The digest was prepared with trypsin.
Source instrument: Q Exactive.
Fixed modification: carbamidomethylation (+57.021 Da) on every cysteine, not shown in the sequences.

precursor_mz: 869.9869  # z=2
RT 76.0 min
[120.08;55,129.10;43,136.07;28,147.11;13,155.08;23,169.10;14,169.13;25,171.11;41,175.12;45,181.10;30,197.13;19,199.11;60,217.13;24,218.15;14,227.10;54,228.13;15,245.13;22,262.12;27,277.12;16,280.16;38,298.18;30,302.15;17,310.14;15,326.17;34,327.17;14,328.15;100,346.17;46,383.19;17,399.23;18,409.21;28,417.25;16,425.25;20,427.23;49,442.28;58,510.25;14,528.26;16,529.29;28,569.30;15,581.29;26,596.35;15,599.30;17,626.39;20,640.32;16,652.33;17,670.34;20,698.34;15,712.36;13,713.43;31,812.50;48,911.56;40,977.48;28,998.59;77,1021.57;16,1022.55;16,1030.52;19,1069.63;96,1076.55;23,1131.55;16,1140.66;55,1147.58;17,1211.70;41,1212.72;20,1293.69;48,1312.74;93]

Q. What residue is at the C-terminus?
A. R, arginine.

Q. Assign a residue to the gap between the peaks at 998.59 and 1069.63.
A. The separation is 71.04, consistent with alanine (A) at residue mass 71.04.

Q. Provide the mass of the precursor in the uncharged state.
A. Evaluating 2 × (m/z − 1.00728) gives 1737.959 Da.

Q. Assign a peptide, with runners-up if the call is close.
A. TPEVTAAASVVSAIPAVR, confident, 99%

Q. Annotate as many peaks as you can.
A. 328.15 b3 | 1069.63 y11 | 1312.74 y14 | 998.59 y10 | 199.11 b2 | 442.28 y4 | 1140.66 y12 | 227.10 internal-PE | 812.50 y8 | 175.12 y1 | 1211.70 y13 | 171.11 a2 | 911.56 y9 | 326.17 internal-PEV | 713.43 y7 | 181.10 b2-18 | 409.21 b4-18 | 581.29 b6-18 | 670.34 b7 | 626.39 y6 | 425.25 y4-17 | 599.30 b6 | 652.33 b7-18 | 528.26 b5 | 310.14 b3-18 | 169.10 internal-PA | 510.25 b5-18

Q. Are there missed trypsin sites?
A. No missed sites.